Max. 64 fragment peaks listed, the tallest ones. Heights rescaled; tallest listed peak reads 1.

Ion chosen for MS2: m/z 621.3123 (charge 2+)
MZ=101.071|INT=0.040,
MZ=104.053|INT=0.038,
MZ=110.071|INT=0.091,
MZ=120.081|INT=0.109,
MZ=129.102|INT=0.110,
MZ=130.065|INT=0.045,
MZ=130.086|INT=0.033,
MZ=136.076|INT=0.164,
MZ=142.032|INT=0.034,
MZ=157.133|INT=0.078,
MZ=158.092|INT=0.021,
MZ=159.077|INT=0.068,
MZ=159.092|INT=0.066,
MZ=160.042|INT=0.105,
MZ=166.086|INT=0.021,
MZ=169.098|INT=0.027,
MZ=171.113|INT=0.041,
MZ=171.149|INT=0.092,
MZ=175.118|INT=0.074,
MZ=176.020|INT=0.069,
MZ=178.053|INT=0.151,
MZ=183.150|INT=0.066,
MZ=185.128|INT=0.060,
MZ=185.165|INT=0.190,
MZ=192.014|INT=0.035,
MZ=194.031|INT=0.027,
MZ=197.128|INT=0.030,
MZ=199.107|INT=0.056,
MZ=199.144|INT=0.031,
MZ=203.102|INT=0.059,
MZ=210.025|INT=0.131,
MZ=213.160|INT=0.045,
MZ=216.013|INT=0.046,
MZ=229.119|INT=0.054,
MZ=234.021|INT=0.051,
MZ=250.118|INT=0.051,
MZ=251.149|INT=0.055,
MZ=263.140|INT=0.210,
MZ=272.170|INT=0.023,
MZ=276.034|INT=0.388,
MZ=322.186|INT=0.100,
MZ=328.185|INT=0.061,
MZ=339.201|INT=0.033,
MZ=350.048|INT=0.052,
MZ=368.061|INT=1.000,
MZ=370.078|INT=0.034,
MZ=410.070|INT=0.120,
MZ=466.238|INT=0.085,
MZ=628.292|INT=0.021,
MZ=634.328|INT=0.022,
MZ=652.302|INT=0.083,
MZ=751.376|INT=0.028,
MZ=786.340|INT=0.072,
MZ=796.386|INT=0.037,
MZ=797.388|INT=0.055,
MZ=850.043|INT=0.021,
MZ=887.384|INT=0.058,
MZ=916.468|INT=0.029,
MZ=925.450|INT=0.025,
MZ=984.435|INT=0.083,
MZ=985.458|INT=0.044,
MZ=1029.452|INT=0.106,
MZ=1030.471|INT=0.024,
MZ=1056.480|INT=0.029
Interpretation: VIDYVADAYGR (prob. 0.99)
Modified residues: none
Calculated mass: 1240.6088 Da
Error: +1.0 ppm
Bonds covered: 6 of 10
Explained peaks: 175.118: y1, 466.238: y4, 652.302: y6, 751.376: y7, 1029.452: y9, 213.160: b2, 328.185: b3, 158.092: y1-NH3, 185.165: a2, 136.076: Imm-Y

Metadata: Proteins were cut into peptides with trypsin. The instrument used was Orbitrap Fusion. Processing: isotope clusters collapsed and converted to charge 1; other peaks left as measured.